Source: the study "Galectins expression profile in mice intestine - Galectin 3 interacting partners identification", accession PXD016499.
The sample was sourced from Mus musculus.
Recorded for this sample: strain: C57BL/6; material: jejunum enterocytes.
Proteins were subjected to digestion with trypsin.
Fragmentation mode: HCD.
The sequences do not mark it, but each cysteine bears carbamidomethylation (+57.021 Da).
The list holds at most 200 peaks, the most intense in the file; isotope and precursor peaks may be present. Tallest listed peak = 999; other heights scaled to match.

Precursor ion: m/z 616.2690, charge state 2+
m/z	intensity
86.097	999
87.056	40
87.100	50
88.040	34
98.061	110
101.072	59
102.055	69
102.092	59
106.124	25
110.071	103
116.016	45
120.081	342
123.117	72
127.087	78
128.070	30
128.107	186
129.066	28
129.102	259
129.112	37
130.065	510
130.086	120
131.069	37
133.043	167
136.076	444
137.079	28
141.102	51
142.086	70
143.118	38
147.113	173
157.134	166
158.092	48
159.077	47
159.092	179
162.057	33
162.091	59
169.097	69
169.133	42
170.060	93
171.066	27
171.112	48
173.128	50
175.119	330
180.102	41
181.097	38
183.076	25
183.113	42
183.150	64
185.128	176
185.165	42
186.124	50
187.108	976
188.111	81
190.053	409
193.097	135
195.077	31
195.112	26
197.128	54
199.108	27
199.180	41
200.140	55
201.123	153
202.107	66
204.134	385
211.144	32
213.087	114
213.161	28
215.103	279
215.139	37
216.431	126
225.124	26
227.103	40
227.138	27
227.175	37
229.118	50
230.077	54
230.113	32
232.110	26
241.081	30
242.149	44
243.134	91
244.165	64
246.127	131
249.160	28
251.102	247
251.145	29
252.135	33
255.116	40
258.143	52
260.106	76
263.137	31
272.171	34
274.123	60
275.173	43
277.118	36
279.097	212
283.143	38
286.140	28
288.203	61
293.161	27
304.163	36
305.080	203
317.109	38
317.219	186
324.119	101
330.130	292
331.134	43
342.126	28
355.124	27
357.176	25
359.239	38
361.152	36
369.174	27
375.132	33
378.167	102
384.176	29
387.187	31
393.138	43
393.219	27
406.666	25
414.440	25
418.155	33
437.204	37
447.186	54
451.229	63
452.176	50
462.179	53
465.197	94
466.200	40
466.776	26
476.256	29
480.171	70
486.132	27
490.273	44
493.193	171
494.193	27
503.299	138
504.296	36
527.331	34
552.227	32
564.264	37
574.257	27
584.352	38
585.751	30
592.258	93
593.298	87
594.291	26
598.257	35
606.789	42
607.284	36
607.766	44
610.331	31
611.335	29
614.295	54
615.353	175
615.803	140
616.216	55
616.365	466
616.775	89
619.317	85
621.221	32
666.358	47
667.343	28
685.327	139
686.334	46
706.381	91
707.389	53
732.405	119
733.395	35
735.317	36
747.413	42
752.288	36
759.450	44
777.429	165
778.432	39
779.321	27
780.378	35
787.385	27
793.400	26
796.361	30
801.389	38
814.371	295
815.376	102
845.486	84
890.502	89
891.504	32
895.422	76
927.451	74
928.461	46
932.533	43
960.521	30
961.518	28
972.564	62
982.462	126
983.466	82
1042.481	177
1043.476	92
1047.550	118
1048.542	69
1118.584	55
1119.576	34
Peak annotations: y1 at 175.12; y2 at 304.16; y3 at 451.23; y4 at 614.30; y5 at 685.33; y6 at 814.37; y7 at 927.45; y8 at 1042.48; b1 at 190.05; b2 at 305.08; y1-NH3 at 158.09; y6-H2O at 796.36; b2-CH4SO at 241.08; a1 at 162.06; L/I immonium at 86.10; D immonium at 88.04; E immonium at 102.06; F immonium at 120.08; R immonium at 129.11; Y immonium at 136.08; L/I immonium 13C at 87.10; Y immonium 13C at 137.08; y5 13C at 686.33; y6 13C at 815.38; y7 13C at 928.46; y8 13C at 1043.48
Best candidate: [Acetyl]-M[Oxidation]DIEAYFER
Estimated confidence: 99%
Modified residues: acetylation on the N-terminus and oxidation on M1; Elemental formula: C54H78N12O19S; Intensity explained: 24%; Cleavages seen: 8 of 8
Likely interfering peptide: DVDYVCISDNYWLGK/3 at m/z 616.28, with y1 at 147.11; y2 at 204.13; b2 at 215.10; y3 at 317.22; b3 at 330.13; b4 at 493.19; y4 at 503.30; b5 at 592.26; y5 at 666.36; b6 at 752.29; y8 at 982.46